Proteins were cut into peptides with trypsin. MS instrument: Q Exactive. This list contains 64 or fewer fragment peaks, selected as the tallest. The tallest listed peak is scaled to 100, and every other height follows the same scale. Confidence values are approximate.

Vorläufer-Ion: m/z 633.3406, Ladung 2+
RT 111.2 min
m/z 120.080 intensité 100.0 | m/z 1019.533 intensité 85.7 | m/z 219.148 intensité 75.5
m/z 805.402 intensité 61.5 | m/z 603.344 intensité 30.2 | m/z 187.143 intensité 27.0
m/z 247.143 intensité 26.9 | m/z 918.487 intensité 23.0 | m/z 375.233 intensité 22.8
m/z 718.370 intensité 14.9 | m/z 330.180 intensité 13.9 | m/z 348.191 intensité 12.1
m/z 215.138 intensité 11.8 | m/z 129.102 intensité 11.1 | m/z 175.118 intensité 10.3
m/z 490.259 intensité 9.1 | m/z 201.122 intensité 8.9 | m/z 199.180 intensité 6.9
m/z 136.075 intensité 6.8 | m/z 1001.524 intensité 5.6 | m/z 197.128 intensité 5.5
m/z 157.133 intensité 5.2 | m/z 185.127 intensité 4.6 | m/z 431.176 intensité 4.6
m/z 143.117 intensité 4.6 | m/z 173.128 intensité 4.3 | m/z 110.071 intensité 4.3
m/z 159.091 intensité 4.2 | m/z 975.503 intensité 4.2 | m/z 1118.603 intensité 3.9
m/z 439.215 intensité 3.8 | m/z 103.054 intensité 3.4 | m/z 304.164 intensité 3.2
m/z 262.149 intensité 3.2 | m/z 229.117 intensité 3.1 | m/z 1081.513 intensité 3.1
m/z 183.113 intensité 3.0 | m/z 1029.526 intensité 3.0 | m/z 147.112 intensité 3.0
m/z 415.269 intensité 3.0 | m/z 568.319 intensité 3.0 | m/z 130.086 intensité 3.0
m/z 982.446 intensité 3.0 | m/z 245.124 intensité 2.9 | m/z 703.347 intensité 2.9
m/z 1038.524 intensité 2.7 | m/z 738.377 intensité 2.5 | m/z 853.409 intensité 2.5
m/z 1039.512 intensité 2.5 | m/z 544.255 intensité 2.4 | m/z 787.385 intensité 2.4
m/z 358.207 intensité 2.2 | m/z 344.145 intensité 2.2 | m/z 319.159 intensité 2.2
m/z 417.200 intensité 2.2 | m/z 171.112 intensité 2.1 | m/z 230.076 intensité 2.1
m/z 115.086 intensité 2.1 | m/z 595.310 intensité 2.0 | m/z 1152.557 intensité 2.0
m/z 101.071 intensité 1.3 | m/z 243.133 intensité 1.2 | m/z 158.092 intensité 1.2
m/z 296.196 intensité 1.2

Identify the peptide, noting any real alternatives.
FVTLSDLDLSR, firm

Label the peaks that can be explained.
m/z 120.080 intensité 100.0 [imm. F] | m/z 1019.533 intensité 85.7 [y(9)] | m/z 219.148 intensité 75.5 [a(2)]
m/z 805.402 intensité 61.5 [y(7)] | m/z 603.344 intensité 30.2 [y(5)] | m/z 187.143 intensité 27.0 [TL-28 internal]
m/z 247.143 intensité 26.9 [b(2)] | m/z 918.487 intensité 23.0 [y(8)] | m/z 375.233 intensité 22.8 [y(3)]
m/z 718.370 intensité 14.9 [y(6)] | m/z 330.180 intensité 13.9 [b(3)-18] | m/z 348.191 intensité 12.1 [b(3)]
m/z 215.138 intensité 11.8 [TL internal] | m/z 129.102 intensité 11.1 [?] | m/z 175.118 intensité 10.3 [y(1)]
m/z 490.259 intensité 9.1 [y(4)] | m/z 201.122 intensité 8.9 [VT internal] | m/z 199.180 intensité 6.9 [?]
m/z 136.075 intensité 6.8 [?] | m/z 1001.524 intensité 5.6 [y(9)-18] | m/z 197.128 intensité 5.5 [TL-18 internal]
m/z 157.133 intensité 5.2 [?] | m/z 185.127 intensité 4.6 [?] | m/z 431.176 intensité 4.6 [SDLD internal]
m/z 143.117 intensité 4.6 [?] | m/z 173.128 intensité 4.3 [VT-28 internal] | m/z 110.071 intensité 4.3 [?]
m/z 159.091 intensité 4.2 [?] | m/z 975.503 intensité 4.2 [?] | m/z 1118.603 intensité 3.9 [y(10)]
m/z 439.215 intensité 3.8 [?] | m/z 103.054 intensité 3.4 [?] | m/z 304.164 intensité 3.2 [?]
m/z 262.149 intensité 3.2 [y(2)] | m/z 229.117 intensité 3.1 [DL internal] | m/z 1081.513 intensité 3.1 [?]
m/z 183.113 intensité 3.0 [VT-18 internal] | m/z 1029.526 intensité 3.0 [?] | m/z 147.112 intensité 3.0 [?]
m/z 415.269 intensité 3.0 [?] | m/z 568.319 intensité 3.0 [?] | m/z 130.086 intensité 3.0 [?]
m/z 982.446 intensité 3.0 [?] | m/z 245.124 intensité 2.9 [y(2)-17] | m/z 703.347 intensité 2.9 [?]
m/z 1038.524 intensité 2.7 [?] | m/z 738.377 intensité 2.5 [?] | m/z 853.409 intensité 2.5 [?]
m/z 1039.512 intensité 2.5 [?] | m/z 544.255 intensité 2.4 [?] | m/z 787.385 intensité 2.4 [y(7)-18]
m/z 358.207 intensité 2.2 [y(3)-17] | m/z 344.145 intensité 2.2 [DLD internal] | m/z 319.159 intensité 2.2 [?]
m/z 417.200 intensité 2.2 [?] | m/z 171.112 intensité 2.1 [?] | m/z 230.076 intensité 2.1 [?]
m/z 115.086 intensité 2.1 [?] | m/z 595.310 intensité 2.0 [?] | m/z 1152.557 intensité 2.0 [?]
m/z 101.071 intensité 1.3 [?] | m/z 243.133 intensité 1.2 [?] | m/z 158.092 intensité 1.2 [y(1)-17]
m/z 296.196 intensité 1.2 [?]